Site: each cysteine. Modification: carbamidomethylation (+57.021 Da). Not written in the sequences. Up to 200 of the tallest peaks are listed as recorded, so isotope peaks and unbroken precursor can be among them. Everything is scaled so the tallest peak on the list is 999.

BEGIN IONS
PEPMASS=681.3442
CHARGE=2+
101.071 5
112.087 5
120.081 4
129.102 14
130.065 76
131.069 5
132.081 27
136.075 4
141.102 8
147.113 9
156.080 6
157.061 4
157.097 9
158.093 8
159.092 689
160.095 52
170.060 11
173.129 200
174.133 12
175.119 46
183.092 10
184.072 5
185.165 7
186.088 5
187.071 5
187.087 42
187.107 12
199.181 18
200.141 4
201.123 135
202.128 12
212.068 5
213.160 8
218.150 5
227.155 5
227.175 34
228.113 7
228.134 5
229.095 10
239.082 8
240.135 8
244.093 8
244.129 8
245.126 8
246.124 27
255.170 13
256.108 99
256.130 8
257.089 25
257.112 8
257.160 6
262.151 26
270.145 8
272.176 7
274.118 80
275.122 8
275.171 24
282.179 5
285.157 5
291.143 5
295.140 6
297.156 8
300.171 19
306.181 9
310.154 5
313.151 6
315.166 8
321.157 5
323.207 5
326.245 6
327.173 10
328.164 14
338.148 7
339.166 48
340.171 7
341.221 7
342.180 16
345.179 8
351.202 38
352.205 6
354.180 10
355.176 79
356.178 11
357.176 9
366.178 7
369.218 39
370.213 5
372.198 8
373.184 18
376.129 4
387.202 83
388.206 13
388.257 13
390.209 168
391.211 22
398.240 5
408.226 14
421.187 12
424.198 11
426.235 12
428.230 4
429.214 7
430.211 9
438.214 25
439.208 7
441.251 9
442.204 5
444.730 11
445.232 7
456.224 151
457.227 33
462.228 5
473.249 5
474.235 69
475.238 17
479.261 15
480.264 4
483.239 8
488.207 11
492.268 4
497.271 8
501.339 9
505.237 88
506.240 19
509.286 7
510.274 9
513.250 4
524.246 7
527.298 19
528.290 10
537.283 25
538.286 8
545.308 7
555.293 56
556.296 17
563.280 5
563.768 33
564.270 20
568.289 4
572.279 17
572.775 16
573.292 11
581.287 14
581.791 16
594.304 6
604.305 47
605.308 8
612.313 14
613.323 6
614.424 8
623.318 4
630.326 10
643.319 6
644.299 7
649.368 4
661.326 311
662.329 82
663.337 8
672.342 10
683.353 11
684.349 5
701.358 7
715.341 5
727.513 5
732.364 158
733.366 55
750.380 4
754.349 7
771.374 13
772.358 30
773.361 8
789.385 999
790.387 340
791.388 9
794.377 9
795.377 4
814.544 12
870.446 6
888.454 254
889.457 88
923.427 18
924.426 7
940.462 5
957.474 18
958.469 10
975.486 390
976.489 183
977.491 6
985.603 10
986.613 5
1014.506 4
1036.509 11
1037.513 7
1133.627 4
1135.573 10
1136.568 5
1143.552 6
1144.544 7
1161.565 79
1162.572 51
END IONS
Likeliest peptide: SLWSVGAGVDQSR (confidence 99%)
PTMs: none
Chemical formula: C58H92N18O20
Calculated mass: 1360.6735 Da
Mass error: +0.2 ppm
Explained intensity: 81%
Backbone bonds with an ion: 11 of 12
From protein: Gram-negative porin family protein (C7S16_4440, A0AAW9CL64)
Location: 49-61
Peak labels:
y8+: 789.39
immonium W: 159.09
y10+: 975.49
y8+ iso1: 790.39
y6+: 661.33
y9+: 888.45
a2+: 173.13
y10+ iso1: 976.49
y3+: 390.21
y7+: 732.36
b4-H2O+: 456.22
b2+: 201.12
internal WS-H2O: 256.11
y4+: 505.24
y9+ iso1: 889.46
b3+: 387.20
y6+ iso1: 662.33
internal WS: 274.12
y11+: 1161.57
b4+: 474.24
b5-H2O+: 555.29
y7+ iso1: 733.37
immonium W iso1: 160.10
y11+ iso1: 1162.57
y5+: 604.31
y1+: 175.12
b4-H2O+ iso1: 457.23
y8-NH3+: 772.36
internal WS-CO: 246.12
y2+: 262.15
y3+ iso1: 391.21
y4+ iso1: 506.24
internal LW: 300.17
y10-H2O+: 957.47
y3-NH3+: 373.18
b4+ iso1: 475.24
y11-H2O++: 572.28
b5-H2O+ iso1: 556.30
y11++ iso1: 581.79
y11++: 581.29
b6-H2O+: 612.31
internal VG-CO: 129.10
b3+ iso1: 388.21
y8-H2O+: 771.37
internal SV: 187.11
b2+ iso1: 202.13
a2+ iso1: 174.13
y9++: 444.73
y4-NH3+: 488.21
b7-H2O+: 683.35
parent-H2O++: 672.34
b6+: 630.33
y10-H2O+ iso1: 958.47
internal WSVG: 430.21
y8+ iso2: 791.39
internal VG: 157.10
internal WS-H2O iso1: 257.11
y5+ iso1: 605.31
y2-NH3+: 245.13
y8-NH3+ iso1: 773.36
y3-H2O+: 372.20
internal SVGA: 315.17
internal SVG: 244.13
internal DQ: 244.09
internal WS iso1: 275.12
y1-NH3+: 158.09
y6+ iso2: 663.34
y6-NH3+: 644.30
b7+: 701.36
internal LW-CO: 272.18
y9++ iso1: 445.23
y11-NH3+: 1144.54
y11-H2O+: 1143.55
y10+ iso2: 977.49
y6-H2O+: 643.32
y9-H2O+: 870.45
immonium R-NH3: 112.09
immonium Q: 101.07
internal VGA: 228.13
internal GAG: 186.09
internal VGAG: 285.16
y7-NH3+: 715.34

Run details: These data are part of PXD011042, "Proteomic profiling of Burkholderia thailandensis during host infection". The study covers Homo sapiens and Burkholderia thailandensis. Click reaction with biotin-alkyne and streptavidin enrichment; short SDS-PAGE lane cut into 10 bands, in-gel trypsin digestion; nanoLC C18 coupled to Q Exactive, data-dependent top-15, label-free spectral counting. Sample details: extract: total lysate (input); fraction: gel band 9. The peptides come from proteins digested with trypsin. Acquisition instrument: Q Exactive.